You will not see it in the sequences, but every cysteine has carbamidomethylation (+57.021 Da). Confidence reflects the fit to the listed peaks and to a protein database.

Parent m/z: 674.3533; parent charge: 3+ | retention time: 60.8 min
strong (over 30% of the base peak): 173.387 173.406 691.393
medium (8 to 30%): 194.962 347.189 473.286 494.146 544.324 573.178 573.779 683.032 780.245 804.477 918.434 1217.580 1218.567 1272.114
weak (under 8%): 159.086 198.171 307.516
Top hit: VFDREEAALDAIFAGQIR
Assignment confidence: 0.90
Molecular formula: C90H141N25O28; Theoretical neutral mass: 2020.0378 Da; Precursor mass error: +0.1 ppm; Share of listed intensity explained: 31%; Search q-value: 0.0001; Organism: Ferrimicrobium acidiphilum; Measured neutral mass: 2020.038 Da
Fragment matches:
y4: 473.286
y5: 544.324
b10^2+: 573.779
y6: 691.393
y7: 804.477
b8: 918.434
b11: 1217.580

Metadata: Material from Ferrimicrobium acidiphilum DSM 19497 was analysed. The sample was digested using trypsin. Instrument used: Orbitrap Fusion. Fragmentation used: HCD.